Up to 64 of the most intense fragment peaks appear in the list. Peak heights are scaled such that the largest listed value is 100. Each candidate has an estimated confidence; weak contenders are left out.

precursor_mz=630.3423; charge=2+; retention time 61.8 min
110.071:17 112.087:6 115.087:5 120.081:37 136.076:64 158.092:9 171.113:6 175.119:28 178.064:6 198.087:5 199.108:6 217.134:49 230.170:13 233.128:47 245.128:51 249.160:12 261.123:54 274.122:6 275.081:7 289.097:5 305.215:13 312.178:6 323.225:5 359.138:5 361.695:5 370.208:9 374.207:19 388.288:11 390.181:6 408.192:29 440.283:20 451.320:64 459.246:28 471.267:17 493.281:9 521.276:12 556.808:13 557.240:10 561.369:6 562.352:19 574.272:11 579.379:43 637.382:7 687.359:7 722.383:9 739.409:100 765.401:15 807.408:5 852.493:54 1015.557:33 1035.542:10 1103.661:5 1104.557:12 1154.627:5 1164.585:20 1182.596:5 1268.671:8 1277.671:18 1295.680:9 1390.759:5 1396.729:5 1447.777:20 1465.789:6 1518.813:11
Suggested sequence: FPYLC(cam)QK(tmtpro)
Estimated probability: 0.99
Modifications: carbamidomethylation on C5 and a TMTpro tag on K7; Theoretical neutral mass: 1258.6705 Da; Bonds covered: 6 of 6; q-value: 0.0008; Precursor neutral mass: 1258.670 Da; Order not fixed by the main ion series: none
Peak assignments:
120.081 → immonium F
136.076 → immonium Y
217.134 → a2
233.128 → internal-PY-CO
245.128 → b2
261.123 → internal-PY
274.122 → internal-LC(cam)
289.097 → internal-C(cam)Q
305.215 → whole tag
374.207 → internal-PYL
390.181 → b3-H2O
408.192 → b3
451.320 → y1
493.281 → a4
521.276 → b4
556.808 → y6^2
561.369 → y2-H2O
562.352 → y2-NH3
579.379 → y2
722.383 → y3-NH3
739.409 → y3
852.493 → y4
1015.557 → y5

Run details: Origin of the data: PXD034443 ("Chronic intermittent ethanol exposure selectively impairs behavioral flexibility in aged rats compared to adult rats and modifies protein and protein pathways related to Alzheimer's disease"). The sample was taken from Rattus norvegicus. Experimental condition: material: hippocampus; time: young adult (8 weeks old at start); tmt mix: ethanol gavage and water gavage rats; fraction: 9. Protease: trypsin. Measured on Q Exactive HF.